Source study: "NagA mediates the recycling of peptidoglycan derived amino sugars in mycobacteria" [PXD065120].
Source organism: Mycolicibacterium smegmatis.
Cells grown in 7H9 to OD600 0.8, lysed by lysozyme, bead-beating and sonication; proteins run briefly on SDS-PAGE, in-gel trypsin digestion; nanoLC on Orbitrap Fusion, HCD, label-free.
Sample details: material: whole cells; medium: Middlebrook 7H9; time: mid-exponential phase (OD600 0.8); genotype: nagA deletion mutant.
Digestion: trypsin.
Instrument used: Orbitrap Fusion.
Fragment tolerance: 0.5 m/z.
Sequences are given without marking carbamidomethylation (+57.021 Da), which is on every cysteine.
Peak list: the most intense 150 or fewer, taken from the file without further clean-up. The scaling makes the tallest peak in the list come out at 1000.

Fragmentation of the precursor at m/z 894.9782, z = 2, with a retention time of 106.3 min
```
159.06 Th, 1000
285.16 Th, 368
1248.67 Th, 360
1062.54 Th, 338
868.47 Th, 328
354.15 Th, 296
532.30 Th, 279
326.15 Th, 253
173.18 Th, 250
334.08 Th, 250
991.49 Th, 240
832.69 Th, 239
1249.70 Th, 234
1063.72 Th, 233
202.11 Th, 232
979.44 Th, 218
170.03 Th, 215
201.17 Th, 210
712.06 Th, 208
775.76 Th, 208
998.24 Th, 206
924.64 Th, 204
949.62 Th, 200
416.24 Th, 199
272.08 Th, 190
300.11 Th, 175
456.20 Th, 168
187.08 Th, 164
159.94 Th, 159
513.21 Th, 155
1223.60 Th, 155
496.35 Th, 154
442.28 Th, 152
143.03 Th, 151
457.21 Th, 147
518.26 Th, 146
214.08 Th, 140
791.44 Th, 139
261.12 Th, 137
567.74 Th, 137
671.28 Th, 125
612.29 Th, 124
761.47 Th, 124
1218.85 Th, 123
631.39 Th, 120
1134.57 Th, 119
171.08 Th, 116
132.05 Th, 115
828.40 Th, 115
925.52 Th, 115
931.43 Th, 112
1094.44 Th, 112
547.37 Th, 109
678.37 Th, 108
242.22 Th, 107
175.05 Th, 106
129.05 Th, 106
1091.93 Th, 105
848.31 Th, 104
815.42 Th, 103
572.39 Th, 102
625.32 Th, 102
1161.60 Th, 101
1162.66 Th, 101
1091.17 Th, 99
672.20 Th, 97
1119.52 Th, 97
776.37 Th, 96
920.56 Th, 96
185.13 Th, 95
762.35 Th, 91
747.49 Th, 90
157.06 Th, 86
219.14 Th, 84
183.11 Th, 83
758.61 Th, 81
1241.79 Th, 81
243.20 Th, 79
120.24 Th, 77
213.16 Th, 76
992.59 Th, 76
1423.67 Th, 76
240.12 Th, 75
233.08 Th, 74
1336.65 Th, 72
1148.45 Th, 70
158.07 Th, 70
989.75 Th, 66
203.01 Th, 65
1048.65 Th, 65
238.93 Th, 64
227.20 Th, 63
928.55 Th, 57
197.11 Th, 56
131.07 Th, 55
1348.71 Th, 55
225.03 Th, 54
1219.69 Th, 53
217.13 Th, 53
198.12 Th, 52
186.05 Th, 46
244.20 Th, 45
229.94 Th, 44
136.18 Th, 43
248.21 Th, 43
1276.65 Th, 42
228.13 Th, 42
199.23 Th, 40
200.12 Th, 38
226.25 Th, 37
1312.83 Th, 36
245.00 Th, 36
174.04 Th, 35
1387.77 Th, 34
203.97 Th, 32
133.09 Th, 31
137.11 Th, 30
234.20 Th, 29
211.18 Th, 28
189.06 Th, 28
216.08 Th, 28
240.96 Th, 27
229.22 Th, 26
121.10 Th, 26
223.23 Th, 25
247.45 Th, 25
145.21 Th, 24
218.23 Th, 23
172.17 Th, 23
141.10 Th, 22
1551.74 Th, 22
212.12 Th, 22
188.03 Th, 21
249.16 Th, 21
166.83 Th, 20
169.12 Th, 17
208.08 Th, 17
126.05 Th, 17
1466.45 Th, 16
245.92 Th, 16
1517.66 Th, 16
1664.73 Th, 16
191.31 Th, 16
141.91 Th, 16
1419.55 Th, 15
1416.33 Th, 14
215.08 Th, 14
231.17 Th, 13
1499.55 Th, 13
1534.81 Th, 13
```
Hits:
  AAELGVSVAAELFDLGAR (prob. 0.99)
Bond coverage: 12 of 17 | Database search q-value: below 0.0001 | Species: Mycolicibacterium smegmatis
Peak assignments: y3-H2O at 285.16; y12 at 1248.67; y10 at 1062.54; y9 at 991.49; y12 M+1 at 1249.70; y10 M+1 at 1063.72; y4 at 416.24; b3 at 272.08; y5-H2O or a6 at 513.21; y9++ at 496.35; b5 at 442.28; b2 at 143.03; y7 at 791.44; y6 at 678.37; y1 at 175.05; y11 at 1161.60; y8 at 920.56; y1-H2O at 157.06; y9 M+1 at 992.59; y14-NH3 at 1387.77